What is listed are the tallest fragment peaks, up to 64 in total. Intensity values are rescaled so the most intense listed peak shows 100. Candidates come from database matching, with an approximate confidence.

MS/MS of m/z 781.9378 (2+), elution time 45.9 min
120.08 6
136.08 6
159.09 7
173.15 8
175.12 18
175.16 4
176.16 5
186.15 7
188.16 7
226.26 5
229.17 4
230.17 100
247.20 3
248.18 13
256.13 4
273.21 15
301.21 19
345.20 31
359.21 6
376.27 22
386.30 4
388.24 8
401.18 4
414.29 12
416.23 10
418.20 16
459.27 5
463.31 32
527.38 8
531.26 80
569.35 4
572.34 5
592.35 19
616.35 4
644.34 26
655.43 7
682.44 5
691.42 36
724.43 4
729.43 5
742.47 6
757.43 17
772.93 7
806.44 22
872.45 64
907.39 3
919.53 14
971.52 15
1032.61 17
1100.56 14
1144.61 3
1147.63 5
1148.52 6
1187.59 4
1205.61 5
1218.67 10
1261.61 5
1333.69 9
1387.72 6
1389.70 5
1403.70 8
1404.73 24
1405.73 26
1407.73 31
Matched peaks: 230.17 intact tag | 345.20 b1 | 376.27 y1 | 388.24 a2 | 416.23 b2 | 463.31 y2 | 531.26 b3 | 592.35 y3 | 616.35 a4 | 644.34 b4 | 691.42 y4 | 757.43 b5 | 772.93 prec-H2O(2+) | 806.44 y5 | 872.45 b6 | 919.53 y6 | 971.52 b7 | 1032.61 y7 | 1100.56 b8 | 1147.63 y8 | 1187.59 b9 | 1218.67 y9
Peptide call: [TMT6plex]-DADLLDVESK[TMT6plex]
Estimated confidence: 99%
PTMs: a TMT 6/10/11-plex tag on the N-terminus and a TMT 6/10/11-plex tag on K10 | Calculated monoisotopic mass: 1561.8605 Da | Precursor mass error: +0.4 ppm | Intensity explained: 61% | Bond coverage: 9 of 9 | Species: Homo sapiens

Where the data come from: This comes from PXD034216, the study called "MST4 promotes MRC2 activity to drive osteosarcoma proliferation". This sample is of Homo sapiens origin. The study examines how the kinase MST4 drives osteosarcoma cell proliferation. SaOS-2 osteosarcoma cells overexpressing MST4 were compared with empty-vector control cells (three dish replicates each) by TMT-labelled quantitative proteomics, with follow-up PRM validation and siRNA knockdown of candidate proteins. Sample details: strain: SaOS-2; material: osteosarcoma cells; tmt mix: MST4 overexpression and empty vector control, three replicates each. Digestion: trypsin. The mass spectrometer used was Orbitrap Fusion, with HCD as the fragmentation method.